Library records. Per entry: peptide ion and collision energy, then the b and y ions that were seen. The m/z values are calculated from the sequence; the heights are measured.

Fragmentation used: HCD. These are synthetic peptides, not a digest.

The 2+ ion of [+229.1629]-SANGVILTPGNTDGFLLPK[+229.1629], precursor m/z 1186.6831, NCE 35
MZ=317.20|INT=50 "b1"; MZ=376.28|INT=140 "y1"; MZ=388.24|INT=50 "b2"; MZ=473.33|INT=999 "y2"; MZ=502.28|INT=80 "b3"; MZ=559.30|INT=150 "b4"
MZ=586.41|INT=160 "y3"; MZ=658.37|INT=440 "b5"; MZ=699.50|INT=70 "y4"; MZ=771.46|INT=400 "b6"; MZ=846.57|INT=20 "y5"; MZ=884.54|INT=390 "b7"
MZ=903.59|INT=170 "y6"; MZ=985.59|INT=480 "b8"; MZ=1018.61|INT=20 "y7"; MZ=1119.66|INT=20 "y8"; MZ=1139.66|INT=10 "b10"; MZ=1233.70|INT=10 "y9"
MZ=1253.71|INT=20 "b11"; MZ=1290.73|INT=20 "y10"; MZ=1387.78|INT=210 "y11"; MZ=1469.78|INT=50 "b13"; MZ=1488.83|INT=60 "y12"; MZ=1526.80|INT=10 "b14"
MZ=1601.91|INT=40 "y13"; MZ=1673.87|INT=30 "b15"; MZ=1714.99|INT=20 "y14"; MZ=1786.95|INT=40 "b16"; MZ=1900.04|INT=30 "b17"

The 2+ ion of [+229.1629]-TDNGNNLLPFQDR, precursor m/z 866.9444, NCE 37
MZ=175.12|INT=999 "y1"; MZ=290.15|INT=70 "y2"; MZ=331.22|INT=170 "b1"; MZ=418.20|INT=70 "y3"; MZ=446.24|INT=579 "b2"; MZ=565.27|INT=40 "y4"
MZ=617.31|INT=90 "b4"; MZ=644.33|INT=20 "y11^2"; MZ=662.33|INT=639 "y5"; MZ=731.35|INT=220 "b5"; MZ=775.41|INT=160 "y6"; MZ=845.40|INT=749 "b6"
MZ=888.49|INT=100 "y7"; MZ=958.48|INT=539 "b7"; MZ=1002.54|INT=70 "y8"; MZ=1071.56|INT=340 "b8"; MZ=1116.58|INT=40 "y9"; MZ=1168.62|INT=10 "b9"
MZ=1173.60|INT=100 "y10"; MZ=1287.64|INT=320 "y11"; MZ=1315.68|INT=10 "b10"; MZ=1402.67|INT=80 "y12"; MZ=1558.77|INT=120 "b12"

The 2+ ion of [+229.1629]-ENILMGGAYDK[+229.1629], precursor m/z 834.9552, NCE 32
MZ=359.21|INT=210 "b1"; MZ=376.28|INT=999 "y1"; MZ=473.26|INT=430 "b2"; MZ=491.30|INT=160 "y2"; MZ=586.34|INT=440 "b3"; MZ=654.37|INT=100 "y3"
MZ=699.42|INT=460 "b4"; MZ=725.40|INT=60 "y4"; MZ=782.42|INT=160 "y5"; MZ=830.46|INT=210 "b5"; MZ=839.45|INT=420 "y6"; MZ=887.49|INT=120 "b6"
MZ=944.51|INT=110 "b7"; MZ=970.49|INT=310 "y7"; MZ=1015.54|INT=160 "b8"; MZ=1083.57|INT=290 "y8"; MZ=1178.61|INT=80 "b9"; MZ=1293.63|INT=250 "b10"
MZ=1310.70|INT=80 "y10"

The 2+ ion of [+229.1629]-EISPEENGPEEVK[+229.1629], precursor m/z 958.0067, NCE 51
MZ=359.21|INT=999 "b1"; MZ=376.28|INT=160 "y1"; MZ=472.30|INT=180 "b2"; MZ=475.34|INT=60 "y2"; MZ=559.33|INT=120 "b3"; MZ=604.39|INT=20 "y3"
MZ=785.42|INT=20 "b5"

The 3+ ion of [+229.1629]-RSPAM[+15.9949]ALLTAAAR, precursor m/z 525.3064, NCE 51
MZ=175.12|INT=999 "y1"; MZ=193.64|INT=280 "b1^2"; MZ=237.16|INT=100 "b2^2"; MZ=246.16|INT=90 "y2"; MZ=285.68|INT=20 "b3^2"; MZ=317.19|INT=120 "y3"
MZ=321.20|INT=240 "b4^2"; MZ=358.23|INT=20 "y7^2"; MZ=386.27|INT=120 "b1"; MZ=388.23|INT=290 "y4"; MZ=394.72|INT=150 "b5^2"; MZ=430.24|INT=80 "b6^2"
MZ=473.30|INT=40 "b2"; MZ=486.78|INT=90 "b7^2"; MZ=489.28|INT=420 "y5"; MZ=570.36|INT=50 "b3"; MZ=602.36|INT=310 "y6"; MZ=641.39|INT=130 "b4"
MZ=715.45|INT=130 "y7"; MZ=786.48|INT=130 "y8"; MZ=859.47|INT=20 "b6"; MZ=972.55|INT=20 "b7"

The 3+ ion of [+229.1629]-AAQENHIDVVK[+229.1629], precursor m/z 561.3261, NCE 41
MZ=301.21|INT=140 "b1"; MZ=372.24|INT=240 "b2"; MZ=376.28|INT=579 "y1"; MZ=440.73|INT=180 "b6^2"; MZ=470.29|INT=10 "y6^2"; MZ=475.34|INT=380 "y2"
MZ=497.27|INT=10 "b7^2"; MZ=500.30|INT=340 "b3"; MZ=554.78|INT=150 "b8^2"; MZ=574.41|INT=340 "y3"; MZ=629.35|INT=519 "b4"; MZ=689.44|INT=609 "y4"
MZ=743.39|INT=999 "b5"; MZ=802.52|INT=170 "y5"; MZ=880.45|INT=50 "b6"

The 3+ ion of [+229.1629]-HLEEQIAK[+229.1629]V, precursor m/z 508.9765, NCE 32
MZ=118.09|INT=10 "y1"; MZ=240.66|INT=30 "b2^2"; MZ=305.18|INT=240 "b3^2"; MZ=367.23|INT=250 "b1"; MZ=369.70|INT=350 "b4^2"; MZ=433.73|INT=769 "b5^2"
MZ=475.34|INT=450 "y2"; MZ=480.31|INT=170 "b2"; MZ=490.27|INT=50 "b6^2"; MZ=525.79|INT=10 "b7^2"; MZ=546.38|INT=999 "y3"; MZ=609.36|INT=260 "b3"
MZ=659.47|INT=280 "y4"; MZ=738.40|INT=280 "b4"; MZ=787.52|INT=40 "y5"; MZ=866.46|INT=320 "b5"; MZ=916.57|INT=20 "y6"; MZ=979.54|INT=10 "b6"

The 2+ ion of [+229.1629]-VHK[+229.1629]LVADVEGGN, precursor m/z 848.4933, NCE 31
MZ=133.06|INT=40 "y1"; MZ=190.08|INT=20 "y2"; MZ=247.10|INT=20 "y3"; MZ=329.24|INT=120 "b1"; MZ=376.15|INT=30 "y4"; MZ=466.30|INT=50 "b2"
MZ=475.21|INT=20 "y5"; MZ=553.88|INT=180 "b6^2"; MZ=611.39|INT=999 "b7^2"; MZ=660.92|INT=310 "b8^2"; MZ=684.38|INT=50 "y11^2"; MZ=725.45|INT=500 "b9^2"
MZ=753.96|INT=180 "b10^2"; MZ=782.47|INT=210 "b11^2"; MZ=823.56|INT=30 "b3"; MZ=936.64|INT=20 "b4"; MZ=1035.71|INT=30 "b5"; MZ=1221.77|INT=20 "b7"
MZ=1230.69|INT=10 "y10"; MZ=1367.75|INT=20 "y11"

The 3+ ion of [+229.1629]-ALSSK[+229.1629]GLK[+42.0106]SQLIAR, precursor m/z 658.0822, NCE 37
MZ=175.12|INT=819 "y1"; MZ=301.21|INT=450 "b1"; MZ=344.21|INT=140 "y6^2"; MZ=414.29|INT=220 "b2"; MZ=472.32|INT=160 "y4"; MZ=473.31|INT=210 "b5^2"
MZ=501.32|INT=160 "b3"; MZ=501.82|INT=160 "b6^2"; MZ=558.36|INT=509 "b7^2"; MZ=643.42|INT=539 "b8^2"; MZ=686.93|INT=330 "b9^2"; MZ=687.41|INT=480 "y6"
MZ=736.46|INT=240 "y11^2"; MZ=750.96|INT=999 "b10^2"; MZ=779.98|INT=529 "y12^2"; MZ=807.50|INT=889 "b11^2"; MZ=836.52|INT=360 "y13^2"; MZ=857.52|INT=230 "y7"
MZ=899.56|INT=440 "b13^2"; MZ=1027.63|INT=260 "y9"

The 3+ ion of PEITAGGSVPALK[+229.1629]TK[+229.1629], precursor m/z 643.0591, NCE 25
MZ=227.10|INT=450 "b2"; MZ=340.19|INT=280 "b3"; MZ=376.28|INT=40 "y1"; MZ=417.79|INT=20 "y3^2"; MZ=441.23|INT=120 "b4"; MZ=474.34|INT=10 "y4^2"
MZ=477.32|INT=20 "y2"; MZ=509.85|INT=10 "y5^2"; MZ=512.27|INT=120 "b5"; MZ=558.38|INT=529 "y6^2"; MZ=569.29|INT=40 "b6"; MZ=607.92|INT=80 "y7^2"
MZ=651.43|INT=120 "y8^2"; MZ=679.94|INT=240 "y9^2"; MZ=708.45|INT=999 "y10^2"; MZ=713.35|INT=20 "b8"; MZ=743.97|INT=549 "y11^2"; MZ=794.50|INT=689 "y12^2"
MZ=812.41|INT=40 "b9"; MZ=851.04|INT=370 "y13^2"; MZ=915.56|INT=50 "y14^2"; MZ=1115.76|INT=60 "y6"

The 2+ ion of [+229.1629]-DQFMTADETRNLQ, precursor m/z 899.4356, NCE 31
MZ=147.08|INT=160 "y1"; MZ=260.16|INT=60 "y2"; MZ=345.20|INT=789 "b1"; MZ=374.20|INT=40 "y3"; MZ=473.26|INT=420 "b2"; MZ=530.30|INT=60 "y4"
MZ=620.32|INT=420 "b3"; MZ=631.35|INT=879 "y5"; MZ=712.84|INT=380 "b10^2"; MZ=751.36|INT=480 "b4"; MZ=760.39|INT=999 "y6"; MZ=769.86|INT=460 "b11^2"
MZ=826.40|INT=579 "b12^2"; MZ=852.41|INT=350 "b5"; MZ=875.42|INT=190 "y7"; MZ=923.45|INT=220 "b6"; MZ=946.46|INT=190 "y8"; MZ=1038.48|INT=899 "b7"
MZ=1047.51|INT=300 "y9"; MZ=1167.52|INT=420 "b8"; MZ=1178.55|INT=320 "y10"; MZ=1325.62|INT=270 "y11"; MZ=1453.67|INT=280 "y12"